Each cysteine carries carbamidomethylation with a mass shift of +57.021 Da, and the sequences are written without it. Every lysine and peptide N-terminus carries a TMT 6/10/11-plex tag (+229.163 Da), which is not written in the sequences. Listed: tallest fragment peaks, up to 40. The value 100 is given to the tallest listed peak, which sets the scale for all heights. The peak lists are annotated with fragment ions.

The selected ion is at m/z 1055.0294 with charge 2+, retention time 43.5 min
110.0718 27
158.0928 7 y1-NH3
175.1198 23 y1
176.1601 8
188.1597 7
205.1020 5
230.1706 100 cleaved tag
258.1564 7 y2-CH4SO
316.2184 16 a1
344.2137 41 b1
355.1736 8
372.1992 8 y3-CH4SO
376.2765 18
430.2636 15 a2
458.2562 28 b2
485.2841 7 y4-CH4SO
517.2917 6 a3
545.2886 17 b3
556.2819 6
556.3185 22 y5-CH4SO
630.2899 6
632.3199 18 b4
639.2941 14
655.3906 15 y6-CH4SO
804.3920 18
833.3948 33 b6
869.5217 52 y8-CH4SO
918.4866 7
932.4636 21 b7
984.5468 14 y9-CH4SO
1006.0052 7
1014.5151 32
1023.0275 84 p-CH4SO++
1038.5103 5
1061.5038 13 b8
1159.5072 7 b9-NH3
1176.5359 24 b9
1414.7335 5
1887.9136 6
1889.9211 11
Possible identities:
1. NNSSSNVEDTIVALNM(ox)R, probability 0.99
Modifications: oxidation on M16
Explained intensity: 75%
Bonds covered: 9 of 16
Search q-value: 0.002
Protein match: Nuclear pore complex protein Nup98-Nup96 (Nup98, Q6PFD9)
Residues: 678-694
Taxon: Mus musculus
Residues the ladder does not order: S5-N6, T10-M16

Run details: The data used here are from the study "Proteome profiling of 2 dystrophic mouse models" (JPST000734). organism=Mus musculus. Sample conditions: strain: C57BL/6 background; material: tibialis anterior muscle; health: mixed: healthy and Duchenne muscular dystrophy models; time: 80 weeks of age; multiplexed genotypes: wild type, mdx, mdx52 (3 mice each); fraction: IEF fraction 41. The protein sample was treated with trypsin for digestion. The spectra come from Q Exactive, and fragmentation was by HCD.